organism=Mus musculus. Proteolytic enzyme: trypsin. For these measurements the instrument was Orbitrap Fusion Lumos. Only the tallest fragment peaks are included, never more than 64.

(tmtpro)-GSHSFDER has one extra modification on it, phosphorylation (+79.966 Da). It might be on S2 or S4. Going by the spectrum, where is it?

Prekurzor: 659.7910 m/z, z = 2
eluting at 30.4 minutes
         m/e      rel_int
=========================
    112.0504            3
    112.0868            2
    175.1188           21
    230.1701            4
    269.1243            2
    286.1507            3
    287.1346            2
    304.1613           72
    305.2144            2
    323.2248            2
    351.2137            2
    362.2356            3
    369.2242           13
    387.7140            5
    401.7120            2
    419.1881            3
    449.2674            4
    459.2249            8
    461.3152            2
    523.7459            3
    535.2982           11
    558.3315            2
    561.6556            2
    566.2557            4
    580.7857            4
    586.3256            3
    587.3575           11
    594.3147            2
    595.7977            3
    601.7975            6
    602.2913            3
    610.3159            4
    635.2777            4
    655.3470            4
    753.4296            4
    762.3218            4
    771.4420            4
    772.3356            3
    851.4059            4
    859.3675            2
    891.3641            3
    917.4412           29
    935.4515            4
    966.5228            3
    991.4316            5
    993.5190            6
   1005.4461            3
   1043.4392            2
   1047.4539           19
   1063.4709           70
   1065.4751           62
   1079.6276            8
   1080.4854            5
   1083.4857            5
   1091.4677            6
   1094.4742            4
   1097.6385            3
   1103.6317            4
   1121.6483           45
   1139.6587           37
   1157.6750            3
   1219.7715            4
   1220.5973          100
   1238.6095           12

The site is S4, that is, (tmtpro)-GSHS(ph)FDER. A modification at S4 accounts for b2 at 449.2674 and b3 at 586.3256, whereas one at S2 does not.

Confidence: 99%
Marked peaks:
112.09,imm. R-NH3
175.12,y1
286.15,y2-H2O
287.13,y2-NH3
304.16,y2
305.21,cleaved tag
362.24,b1
401.71,b5-H3PO4 2+
419.19,y3
449.27,b2
459.22,b6-H3PO4 2+
523.75,b7-H3PO4 2+
558.33,a3
566.26,y4
586.33,b3
635.28,y5-H3PO4
655.35,b4-H3PO4
772.34,y6-H3PO4
859.37,y7-H3PO4
917.44,b6-H3PO4